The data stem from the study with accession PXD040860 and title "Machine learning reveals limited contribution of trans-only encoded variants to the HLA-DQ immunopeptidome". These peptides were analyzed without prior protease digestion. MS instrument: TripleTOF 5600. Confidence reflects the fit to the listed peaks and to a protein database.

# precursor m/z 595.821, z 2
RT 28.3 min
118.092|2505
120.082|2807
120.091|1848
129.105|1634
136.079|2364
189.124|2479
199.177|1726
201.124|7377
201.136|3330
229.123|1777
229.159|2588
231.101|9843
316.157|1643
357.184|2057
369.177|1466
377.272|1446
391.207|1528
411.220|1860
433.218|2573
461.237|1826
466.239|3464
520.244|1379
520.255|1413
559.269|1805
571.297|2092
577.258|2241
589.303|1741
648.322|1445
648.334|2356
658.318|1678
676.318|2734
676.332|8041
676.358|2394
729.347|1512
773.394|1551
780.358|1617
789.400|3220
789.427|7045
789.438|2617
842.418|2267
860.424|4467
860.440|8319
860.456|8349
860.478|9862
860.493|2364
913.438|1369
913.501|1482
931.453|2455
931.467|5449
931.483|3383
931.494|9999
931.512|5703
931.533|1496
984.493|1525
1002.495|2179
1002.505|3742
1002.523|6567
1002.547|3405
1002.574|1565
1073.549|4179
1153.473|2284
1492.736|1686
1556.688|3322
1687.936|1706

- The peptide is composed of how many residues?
  13 residues in total.

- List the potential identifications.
  SPTAYGVIAAAAV (prob. 98%)

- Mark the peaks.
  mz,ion
189.124,y2
357.184,b4
520.244,b5
577.258,b6
589.303,internal PTAYGV
648.334,a7
658.318,b7-H2O
676.332,b7
789.427,b8
860.456,b9
931.483,b10
1002.523,b11
1073.549,b12

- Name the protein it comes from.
  CD320 antigen (CD320, Q9NPF0), residues 225 to 237.

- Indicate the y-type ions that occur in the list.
  y2.

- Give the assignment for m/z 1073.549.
  The signal at m/z 1073.549 is annotated b12: the first 12 residues (SPTAYGVIAAAA), charge 1+.

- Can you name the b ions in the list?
  b4, b5, b6, b7, b8, b9, b10, b11 and b12.